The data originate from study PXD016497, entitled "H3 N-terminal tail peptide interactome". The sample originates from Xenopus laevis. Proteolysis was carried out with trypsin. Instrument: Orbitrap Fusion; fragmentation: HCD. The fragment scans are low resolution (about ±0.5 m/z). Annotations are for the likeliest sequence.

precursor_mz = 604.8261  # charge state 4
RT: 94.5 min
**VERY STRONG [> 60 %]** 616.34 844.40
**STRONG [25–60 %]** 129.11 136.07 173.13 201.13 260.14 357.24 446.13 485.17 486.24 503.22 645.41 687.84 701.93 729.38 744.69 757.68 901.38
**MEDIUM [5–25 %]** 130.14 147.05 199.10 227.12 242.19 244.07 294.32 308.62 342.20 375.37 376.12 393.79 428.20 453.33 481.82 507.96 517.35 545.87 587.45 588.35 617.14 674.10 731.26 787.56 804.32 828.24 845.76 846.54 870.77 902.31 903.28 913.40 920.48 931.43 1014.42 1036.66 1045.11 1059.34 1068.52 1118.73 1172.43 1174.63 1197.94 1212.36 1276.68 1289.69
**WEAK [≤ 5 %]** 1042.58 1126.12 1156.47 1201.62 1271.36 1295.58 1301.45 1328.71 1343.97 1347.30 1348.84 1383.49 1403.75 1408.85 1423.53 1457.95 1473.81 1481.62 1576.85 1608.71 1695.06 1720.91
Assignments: 147.05 y1 | 260.14 y2 | 375.37 y3 | 503.22 y4 | 616.34 y5 | 729.38 y6 | 1014.42 y9 | 507.96 y9 2+ | 446.13 b4 | 517.35 b5 | 731.26 b7 | 931.43 b9 | 1174.63 b11 | 1289.69 b12 | 645.41 b12 2+ | 701.93 b13 2+ | 757.68 b21 3+ | 129.11 y1-H2O | 242.19 y2-H2O | 485.17 y4-H2O | 486.24 y4-NH3 | 428.20 b4-H2O | 913.40 b9-H2O | 1042.58 b10-NH3 | 1156.47 b11-H2O | 308.62 b6 2+ or y5 2+ | 357.24 b7-H2O 2+ or y3-H2O | 844.40 y7 or b8 | 901.38 y8 or b17 2+ | 617.14 y5 iso1
Proposed peptide: TTDKAVDLSKDDLLGDLLQDLK, probability 0.99
Molecular formula: C104H178N26O39
Calculated monoisotopic mass: 2415.2744 Da
Precursor error: +0.3 ppm
Explained intensity: 57%
Bonds covered: 13 of 21
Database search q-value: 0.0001
Order not fixed by the main ion series: T1-K4, V6-D7, L8-S9, K10-D11, L14-D16